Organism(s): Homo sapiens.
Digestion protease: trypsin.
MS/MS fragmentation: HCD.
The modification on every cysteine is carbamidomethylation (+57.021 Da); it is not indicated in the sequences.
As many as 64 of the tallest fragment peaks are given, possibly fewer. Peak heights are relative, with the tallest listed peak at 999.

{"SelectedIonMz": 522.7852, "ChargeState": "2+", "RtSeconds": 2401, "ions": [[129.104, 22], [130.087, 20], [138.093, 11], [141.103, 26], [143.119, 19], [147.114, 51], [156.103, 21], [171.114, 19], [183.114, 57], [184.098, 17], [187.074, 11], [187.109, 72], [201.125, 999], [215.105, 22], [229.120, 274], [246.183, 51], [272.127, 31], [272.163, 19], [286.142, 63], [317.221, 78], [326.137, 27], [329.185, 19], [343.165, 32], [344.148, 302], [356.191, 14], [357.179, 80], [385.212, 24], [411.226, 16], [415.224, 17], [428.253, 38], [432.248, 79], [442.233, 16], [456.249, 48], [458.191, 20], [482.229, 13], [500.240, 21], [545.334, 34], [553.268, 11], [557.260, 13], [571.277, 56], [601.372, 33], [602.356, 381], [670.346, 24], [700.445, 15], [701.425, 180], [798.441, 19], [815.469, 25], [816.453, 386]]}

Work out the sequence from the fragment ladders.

The 2+ precursor ion, m/z 522.7852, has neutral mass 1043.556 Da.

Series: y; read from: C-terminus; start: water plus a proton (19.018):
y1 147.114: +128.096 = K
y2 246.183: +99.069 = V
y3 317.221: +71.038 = A
y4 432.248: +115.027 = maybe D
y5 545.334: +113.086 = L/I
y6 602.356: +57.022 = G
y7 701.425: +99.069 = V
y8 816.453: +115.028 = D
The gap from the last y ion to the whole peptide (MH+) is 228.11, which corresponds to tentatively D + L/I, or E + V, or M + P, order unknown

For the b series, read from the N-terminus and start from a proton (1.007):
b2 229.120: +228.113 = tentatively D + L/I, or E + V, or M + P, order unknown
b3 344.148: +115.028 = D
b(n) 500.240: +156.092 = tentatively R, or G + V, order unknown

What the steps support is [228.113]DVGL[115.027]AVK; they leave the rest open. L is written for L/I.

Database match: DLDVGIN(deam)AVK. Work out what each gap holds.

The gap of 228.113 is DL, calculated 228.111.
The gap of 115.027 is N(deam), calculated 115.027.
Calculated mass 1043.550 Da; observed 1043.556 Da.

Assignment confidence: secure
Assignments: 201.125 [a2] | 816.453 [y8] | 602.356 [y6] | 344.148 [b3] | 229.120 [b2] | 701.425 [y7] | 357.179 [GIN(deam)A internal] | 432.248 [y4] | 317.221 [y3] | 187.109 [DV-CO internal] | 286.142 [GIN(deam) internal] | 246.183 [y2] | 147.114 [y1] | 545.334 [y5] | 272.127 [DVG internal] | 326.137 [b3-H2O] | 385.212 [LDVG internal] | 215.105 [DV internal] | 129.104 [y1-H2O] | 500.240 [b5] | 130.087 [y1-NH3] | 171.114 [GI internal] | 143.119 [GI-CO internal] | 798.441 [y8-H2O] | 415.224 [y4-NH3] | 482.229 [b5-H2O] | 187.074 [N(deam)A internal]